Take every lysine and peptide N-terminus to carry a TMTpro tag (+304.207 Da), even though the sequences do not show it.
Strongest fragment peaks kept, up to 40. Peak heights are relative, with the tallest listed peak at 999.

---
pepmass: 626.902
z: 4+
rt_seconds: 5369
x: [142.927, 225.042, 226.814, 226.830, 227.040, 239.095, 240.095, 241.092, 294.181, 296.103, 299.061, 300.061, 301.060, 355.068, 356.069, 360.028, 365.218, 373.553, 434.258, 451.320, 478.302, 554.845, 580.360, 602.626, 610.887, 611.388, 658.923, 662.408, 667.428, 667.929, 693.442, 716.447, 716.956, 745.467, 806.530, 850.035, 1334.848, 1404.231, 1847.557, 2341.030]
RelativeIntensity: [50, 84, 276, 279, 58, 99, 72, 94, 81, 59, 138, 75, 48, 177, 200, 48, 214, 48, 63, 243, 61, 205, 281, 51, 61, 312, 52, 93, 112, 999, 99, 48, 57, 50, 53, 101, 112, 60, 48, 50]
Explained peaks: 451.32 -> y1 +K, 580.36 -> y2 +E, 693.44 -> y3 +L, 806.53 -> y4 +L, 434.26 -> b1 +E, 554.85 -> b4(2+) +IKE, 611.39 -> b5(2+) +L, 1334.85 -> b6 +L, 667.93 -> b6(2+), 716.45 -> b7(2+) +P, 850.04 -> b10(2+) +PVA, 658.92 -> b6-18(2+), 294.18 -> internal-PPV, 365.22 -> internal-PPVA, 478.30 -> internal-PPVAL
Best candidate: EIKELLPPVALLEK
Conf.: firm
PTMs: only the fixed ones | Theoretical neutral mass: 2503.5811 Da | Bond coverage: 9 of 13 | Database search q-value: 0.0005 | Precursor neutral mass: 2503.579 Da | Residues whose order the peaks leave open: I2-E4, P8-A10

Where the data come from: Proteolysis: trypsin. Measurements were performed with Orbitrap Fusion Lumos as the instrument.